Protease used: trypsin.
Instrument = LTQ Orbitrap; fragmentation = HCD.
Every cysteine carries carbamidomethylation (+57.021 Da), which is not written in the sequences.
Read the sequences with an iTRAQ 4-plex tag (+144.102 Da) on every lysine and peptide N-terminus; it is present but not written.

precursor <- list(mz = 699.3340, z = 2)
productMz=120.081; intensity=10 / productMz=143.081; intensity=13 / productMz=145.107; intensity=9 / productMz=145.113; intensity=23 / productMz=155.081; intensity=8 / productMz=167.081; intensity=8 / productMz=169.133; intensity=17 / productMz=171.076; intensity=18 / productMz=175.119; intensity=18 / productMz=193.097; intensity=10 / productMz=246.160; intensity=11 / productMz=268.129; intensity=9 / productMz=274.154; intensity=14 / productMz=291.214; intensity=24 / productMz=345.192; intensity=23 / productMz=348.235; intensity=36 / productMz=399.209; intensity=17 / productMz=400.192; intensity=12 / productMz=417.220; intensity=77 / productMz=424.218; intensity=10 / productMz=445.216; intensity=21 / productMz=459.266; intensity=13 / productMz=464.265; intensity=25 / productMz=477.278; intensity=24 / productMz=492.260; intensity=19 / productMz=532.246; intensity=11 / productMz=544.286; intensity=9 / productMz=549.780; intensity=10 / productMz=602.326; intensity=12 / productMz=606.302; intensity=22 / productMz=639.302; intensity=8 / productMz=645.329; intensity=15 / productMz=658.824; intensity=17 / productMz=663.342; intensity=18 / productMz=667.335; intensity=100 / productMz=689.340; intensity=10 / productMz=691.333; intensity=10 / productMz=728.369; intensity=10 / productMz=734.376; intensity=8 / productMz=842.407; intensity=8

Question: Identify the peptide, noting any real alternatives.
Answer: EAFNM(+15.99)IDQNR
Match confidence: 99%
Next best: -

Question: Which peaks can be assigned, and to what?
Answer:
mz,ion
175.119,y(1)+
417.220,y(3)+
532.246,y(4)+
645.329,y(5)+
274.154,b(1)+
345.192,b(2)+
492.260,b(3)+
606.302,b(4)+
399.209,y(3)-H2O+
400.192,y(3)-NH3+
728.369,y(6)-CH4SO+
842.407,y(7)-CH4SO+
689.340,b(5)-CH4SO+
246.160,a(1)+
464.265,a(3)+
667.335,precursor-CH4SO++
120.081,imm(F)

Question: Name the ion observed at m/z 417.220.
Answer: For m/z 417.220, the assignment is y(3)+: the last 3 residues (QNR), charge 1+.